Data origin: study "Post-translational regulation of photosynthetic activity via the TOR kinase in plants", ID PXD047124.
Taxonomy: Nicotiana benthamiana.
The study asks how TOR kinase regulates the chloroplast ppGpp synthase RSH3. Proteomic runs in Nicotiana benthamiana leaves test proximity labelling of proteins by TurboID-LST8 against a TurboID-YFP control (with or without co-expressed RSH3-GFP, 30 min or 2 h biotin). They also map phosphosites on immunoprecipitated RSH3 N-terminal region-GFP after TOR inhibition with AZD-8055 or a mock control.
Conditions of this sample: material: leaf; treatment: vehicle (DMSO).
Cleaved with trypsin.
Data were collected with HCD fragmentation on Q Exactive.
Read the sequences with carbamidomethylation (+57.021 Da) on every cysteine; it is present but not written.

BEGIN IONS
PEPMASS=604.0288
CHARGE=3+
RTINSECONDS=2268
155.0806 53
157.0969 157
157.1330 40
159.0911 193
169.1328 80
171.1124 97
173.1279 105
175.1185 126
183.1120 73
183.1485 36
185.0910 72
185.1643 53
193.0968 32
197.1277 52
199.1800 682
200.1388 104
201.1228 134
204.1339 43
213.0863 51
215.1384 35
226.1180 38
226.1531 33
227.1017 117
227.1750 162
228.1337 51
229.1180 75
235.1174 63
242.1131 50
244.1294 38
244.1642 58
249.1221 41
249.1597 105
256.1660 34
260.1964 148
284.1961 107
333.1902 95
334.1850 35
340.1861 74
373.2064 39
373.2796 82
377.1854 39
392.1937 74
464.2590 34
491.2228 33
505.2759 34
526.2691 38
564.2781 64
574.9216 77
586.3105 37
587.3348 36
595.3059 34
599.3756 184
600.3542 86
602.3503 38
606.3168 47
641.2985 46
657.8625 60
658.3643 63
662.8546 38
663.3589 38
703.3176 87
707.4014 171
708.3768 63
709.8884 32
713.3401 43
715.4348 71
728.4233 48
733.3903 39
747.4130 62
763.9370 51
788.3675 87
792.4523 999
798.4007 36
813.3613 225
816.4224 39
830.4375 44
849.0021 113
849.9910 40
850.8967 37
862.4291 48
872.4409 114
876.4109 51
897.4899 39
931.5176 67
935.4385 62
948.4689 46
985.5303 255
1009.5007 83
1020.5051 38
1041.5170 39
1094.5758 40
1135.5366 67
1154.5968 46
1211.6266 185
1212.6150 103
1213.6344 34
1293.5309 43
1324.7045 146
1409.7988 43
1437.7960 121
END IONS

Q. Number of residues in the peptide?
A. 16 residues long.

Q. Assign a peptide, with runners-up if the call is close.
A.
1) LIGLVTSREEIPELLK [0.99]

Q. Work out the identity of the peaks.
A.
792.4523	y14²⁺
199.1800	a2
599.3756	y5
707.4014	y12²⁺
227.1750	b2
260.1964	y2
1437.7960	b13
849.0021	y15²⁺
284.1961	b3
373.2796	y3
340.1861	int(EIP)
658.3643	y11²⁺ iso1
657.8625	y11²⁺
763.9370	y13²⁺
1409.7988	a13

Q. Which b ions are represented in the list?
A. b2, b3 and b13.